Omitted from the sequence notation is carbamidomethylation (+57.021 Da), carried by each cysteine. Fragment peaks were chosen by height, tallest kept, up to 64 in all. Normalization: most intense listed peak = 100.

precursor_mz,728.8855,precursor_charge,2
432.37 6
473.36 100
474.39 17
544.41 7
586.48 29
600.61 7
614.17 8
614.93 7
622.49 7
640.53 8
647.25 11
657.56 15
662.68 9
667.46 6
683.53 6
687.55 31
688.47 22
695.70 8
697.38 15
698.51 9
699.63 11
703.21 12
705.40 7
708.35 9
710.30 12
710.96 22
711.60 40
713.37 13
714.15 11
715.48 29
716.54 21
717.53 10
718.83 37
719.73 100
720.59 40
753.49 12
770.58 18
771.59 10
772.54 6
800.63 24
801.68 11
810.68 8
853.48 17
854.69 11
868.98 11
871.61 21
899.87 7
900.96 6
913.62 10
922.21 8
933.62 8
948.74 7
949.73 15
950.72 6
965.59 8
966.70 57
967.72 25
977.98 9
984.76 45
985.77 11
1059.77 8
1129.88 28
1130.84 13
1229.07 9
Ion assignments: 473.36 y4; 586.48 y5; 687.55 y6; 800.63 y7; 913.62 y8; 1129.88 y10; 544.41 b5; 657.56 b6; 770.58 b7; 871.61 b8; 984.76 b9; 640.53 b6-NH3; 753.49 b7-NH3; 966.70 b9-H2O; 719.73 precursor-H2O^2; 474.39 y4 13C; 771.59 b7 13C; 801.68 y7 13C; 967.72 b9-H2O 13C; 985.77 b9 13C; 1130.84 y10 13C
What it could be:
#1 NNVDTLITIPNDK 99%
Modifications: none
Calculated mass: 1455.7569 Da
Precursor mass error: -0.3 ppm
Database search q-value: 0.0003
Source protein: Uncharacterized protein (SELMODRAFT_84291, D8R4N5)
Protein positions: 153-165
Order not fixed by the main ion series: N1-V3, D4-T5, P10-K13

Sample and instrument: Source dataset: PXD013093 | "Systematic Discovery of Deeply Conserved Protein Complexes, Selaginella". The material is from Selaginella moellendorffii. The sample: run type: fraction series; material: green tissue; extract: native protein extract, size exclusion chromatography; fraction: SEC fraction 30. Digest: trypsin. Measurements were performed with Orbitrap Fusion Lumos as the instrument. Fragment masses are of low resolution, good to about 0.5 m/z.